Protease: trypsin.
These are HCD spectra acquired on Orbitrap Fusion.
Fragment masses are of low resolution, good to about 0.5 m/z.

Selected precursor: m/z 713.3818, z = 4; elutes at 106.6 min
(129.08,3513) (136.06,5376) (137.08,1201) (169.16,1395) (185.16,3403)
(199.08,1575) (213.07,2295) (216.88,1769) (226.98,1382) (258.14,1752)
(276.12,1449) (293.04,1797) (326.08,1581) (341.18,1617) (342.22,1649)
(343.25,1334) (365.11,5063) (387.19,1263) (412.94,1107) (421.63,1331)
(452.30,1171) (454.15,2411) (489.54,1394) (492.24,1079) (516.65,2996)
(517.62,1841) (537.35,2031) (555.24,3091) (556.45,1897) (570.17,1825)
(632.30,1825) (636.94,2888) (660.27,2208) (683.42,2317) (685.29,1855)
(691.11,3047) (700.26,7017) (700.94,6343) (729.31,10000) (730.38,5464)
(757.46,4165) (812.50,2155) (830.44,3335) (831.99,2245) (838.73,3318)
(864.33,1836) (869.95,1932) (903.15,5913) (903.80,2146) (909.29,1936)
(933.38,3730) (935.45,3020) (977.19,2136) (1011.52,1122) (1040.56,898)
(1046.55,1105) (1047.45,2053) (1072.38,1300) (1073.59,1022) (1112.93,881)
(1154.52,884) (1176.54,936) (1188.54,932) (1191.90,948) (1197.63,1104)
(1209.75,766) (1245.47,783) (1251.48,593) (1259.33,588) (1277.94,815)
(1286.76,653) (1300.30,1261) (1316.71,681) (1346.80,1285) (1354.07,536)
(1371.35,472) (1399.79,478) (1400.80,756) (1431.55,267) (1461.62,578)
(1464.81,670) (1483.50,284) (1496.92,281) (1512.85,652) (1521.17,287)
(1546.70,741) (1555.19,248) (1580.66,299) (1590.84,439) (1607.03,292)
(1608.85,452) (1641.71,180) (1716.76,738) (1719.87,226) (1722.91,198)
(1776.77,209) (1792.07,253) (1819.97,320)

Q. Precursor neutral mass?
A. 2849.498 Da, calculated as (m/z − 1.00728) × 4.

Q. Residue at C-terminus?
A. Lysine [K].

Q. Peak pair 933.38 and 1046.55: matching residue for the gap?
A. The gap equals 113.17 and corresponds to leucine or isoleucine (L/I), which has a residue mass of 113.08.

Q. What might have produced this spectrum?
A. VLKDVKFPLMLDIYELCTPDLQEK [99%]

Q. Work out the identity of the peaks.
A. {"129.08": "y1-H2O+", "136.06": "immonium Y", "185.16": "a2+", "213.07": "b2+", "258.14": "y2-H2O+", "276.12": "y2+", "341.18": "b3+", "342.22": "b6++", "365.11": "y6++", "387.19": "y3-NH3+", "537.35": "b5-H2O+", "555.24": "b5+", "632.30": "y5+", "683.42": "b6+", "700.26": "b12++", "729.31": "y6+", "730.38": "y6+ 13C", "812.50": "b7-H2O+ or y7-H2O+", "830.44": "b7+ or y7+", "838.73": "b14++", "903.15": "b15++", "933.38": "y8+", "1040.56": "b9+", "1046.55": "y9+", "1154.52": "b10-NH3+", "1399.79": "b12+", "1512.85": "b13+"}

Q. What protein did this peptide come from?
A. Ubiquitin carboxyl-terminal hydrolase (usp14.S, Q641D7), residues 341 to 364.

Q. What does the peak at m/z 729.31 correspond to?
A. The peak at m/z 729.31 is assigned to y6+, which represents the last 6 residues (PDLQEK), charge 1+.